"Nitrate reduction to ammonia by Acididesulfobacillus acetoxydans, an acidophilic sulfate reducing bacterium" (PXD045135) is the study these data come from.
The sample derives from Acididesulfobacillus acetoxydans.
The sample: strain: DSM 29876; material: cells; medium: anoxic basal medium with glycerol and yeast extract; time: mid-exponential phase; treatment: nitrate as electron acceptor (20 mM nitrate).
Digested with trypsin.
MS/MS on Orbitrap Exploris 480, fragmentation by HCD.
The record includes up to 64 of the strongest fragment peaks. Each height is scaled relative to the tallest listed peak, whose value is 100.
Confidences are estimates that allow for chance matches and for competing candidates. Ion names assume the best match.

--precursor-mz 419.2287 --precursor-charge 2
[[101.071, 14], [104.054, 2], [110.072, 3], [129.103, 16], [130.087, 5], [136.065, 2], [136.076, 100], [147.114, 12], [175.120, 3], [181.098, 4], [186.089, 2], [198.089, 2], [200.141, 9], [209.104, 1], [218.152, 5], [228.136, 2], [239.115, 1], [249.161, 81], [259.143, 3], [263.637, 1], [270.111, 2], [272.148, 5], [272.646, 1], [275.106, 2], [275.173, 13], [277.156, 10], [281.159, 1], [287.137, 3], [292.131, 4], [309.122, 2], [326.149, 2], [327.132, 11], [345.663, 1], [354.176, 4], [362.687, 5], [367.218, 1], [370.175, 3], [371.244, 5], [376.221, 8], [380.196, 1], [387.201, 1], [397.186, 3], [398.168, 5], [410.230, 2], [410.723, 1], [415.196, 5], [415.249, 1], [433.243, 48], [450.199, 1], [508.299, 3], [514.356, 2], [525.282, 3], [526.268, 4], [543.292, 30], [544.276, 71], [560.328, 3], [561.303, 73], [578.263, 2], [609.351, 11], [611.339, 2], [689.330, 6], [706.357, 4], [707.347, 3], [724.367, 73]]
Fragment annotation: 147.114 (y1), 218.152 (y2), 275.173 (y3), 376.221 (y4), 433.243 (y5), 561.303 (y6), 724.367 (y7), 362.687 (y7^2+), 277.156 (b2), 129.103 (y1-18), 130.087 (y1-17), 200.141 (y2-18), 543.292 (y6-18), 544.276 (y6-17), 272.148 (y6-18^2+), 706.357 (y7-18), 707.347 (y7-17), 354.176 (y7-17^2+), 259.143 (b2-18), 387.201 (b3-18), 249.161 (a2), 186.089 (QG internal), 287.137 (QGT internal), 292.131 (YQ internal), 450.199 (YQGT internal), 101.071 (imm(Q)), 136.076 (imm(Y))
Possible peptides:
#1 LYQGTGAK (high)
Molecular formula: C37H60N10O12
Error: +4.3 ppm
Matched intensity: 85%
Bond coverage: 7 of 7
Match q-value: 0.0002
Protein match: Bifunctional NAD(P)H-hydrate repair enzyme (nnrE, A0A8S0Y2D9)
Protein positions: 104-111